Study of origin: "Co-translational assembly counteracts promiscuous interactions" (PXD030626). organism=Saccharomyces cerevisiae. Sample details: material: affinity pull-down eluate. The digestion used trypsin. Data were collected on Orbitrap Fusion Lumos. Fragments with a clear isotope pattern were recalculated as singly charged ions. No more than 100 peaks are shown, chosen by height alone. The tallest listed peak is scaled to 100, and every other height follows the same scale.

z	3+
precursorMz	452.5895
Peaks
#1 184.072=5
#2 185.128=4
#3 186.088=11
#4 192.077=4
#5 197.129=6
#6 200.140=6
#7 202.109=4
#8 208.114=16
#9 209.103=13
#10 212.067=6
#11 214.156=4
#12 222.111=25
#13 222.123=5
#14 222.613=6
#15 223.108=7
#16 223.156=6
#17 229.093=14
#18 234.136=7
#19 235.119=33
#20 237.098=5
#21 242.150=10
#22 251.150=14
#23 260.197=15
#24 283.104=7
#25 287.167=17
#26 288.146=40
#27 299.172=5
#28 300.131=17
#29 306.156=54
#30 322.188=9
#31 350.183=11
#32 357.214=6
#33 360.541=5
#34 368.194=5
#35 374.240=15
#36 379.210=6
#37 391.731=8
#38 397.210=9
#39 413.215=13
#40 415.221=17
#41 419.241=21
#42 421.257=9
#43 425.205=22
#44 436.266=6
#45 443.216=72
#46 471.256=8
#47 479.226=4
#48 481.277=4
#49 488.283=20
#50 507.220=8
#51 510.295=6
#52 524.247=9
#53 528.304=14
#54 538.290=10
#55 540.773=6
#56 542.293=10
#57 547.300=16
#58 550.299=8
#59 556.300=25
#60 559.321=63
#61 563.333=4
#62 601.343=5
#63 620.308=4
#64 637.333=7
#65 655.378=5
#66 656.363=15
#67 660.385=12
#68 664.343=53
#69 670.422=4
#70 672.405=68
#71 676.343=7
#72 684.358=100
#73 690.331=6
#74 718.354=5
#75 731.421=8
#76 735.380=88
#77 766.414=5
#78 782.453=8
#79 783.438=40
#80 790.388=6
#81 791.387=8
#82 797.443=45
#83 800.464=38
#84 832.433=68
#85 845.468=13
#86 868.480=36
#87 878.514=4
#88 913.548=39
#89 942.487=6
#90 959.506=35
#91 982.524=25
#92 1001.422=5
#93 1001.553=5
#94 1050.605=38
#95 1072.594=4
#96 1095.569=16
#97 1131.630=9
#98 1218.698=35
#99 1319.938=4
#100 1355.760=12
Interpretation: HPAHLQLANNLK (very high)
Mods: none
Molecular formula: C60H98N20O16
Monoisotopic mass: 1354.7470 Da
Precursor error: -0.2 ppm
Backbone bonds with an ion: 10 of 11
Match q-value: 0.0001
Source protein: Methionine--tRNA ligase, cytoplasmic (MES1, P00958)
Protein positions: 13-24
Organism: Saccharomyces cerevisiae
Residues whose order the peaks leave open: L11-K12
Fragment assignments: 185.13 -> LA internal, 186.09 -> AN internal, 209.10 -> AH internal, 214.16 -> LQ-CO internal, 222.11 -> b4^2, 222.61 -> b4^2 13C, 223.16 -> HL-CO internal, 229.09 -> NN internal, 235.12 -> b2, 242.15 -> LQ internal, 251.15 -> HL internal, 260.20 -> y2, 288.15 -> b3-H2O, 299.17 -> LAN internal, 300.13 -> ANN internal, 306.16 -> b3, 322.19 -> AHL internal, 357.21 -> y3-NH3, 374.24 -> y3, 379.21 -> HLQ internal, 413.22 -> LANN internal, 415.22 -> a4, 419.24 -> PAHL internal, 425.21 -> b4-H2O, 443.22 -> b4, 471.26 -> y4-NH3, 488.28 -> y4, 528.30 -> a5, 538.29 -> b5-H2O, 542.29 -> y5-NH3, 547.30 -> PAHLQ internal, 556.30 -> b5, 559.32 -> y5, 601.34 -> y11-NH3^2, 655.38 -> y6-NH3, 656.36 -> a6, 660.39 -> PAHLQL internal, 672.41 -> y6, 684.36 -> b6, 783.44 -> y7-NH3, 797.44 -> b7, 800.46 -> y7, 868.48 -> b8, 913.55 -> y8, 982.52 -> b9, 1050.61 -> y9, 1218.70 -> y11, 1355.76 -> prec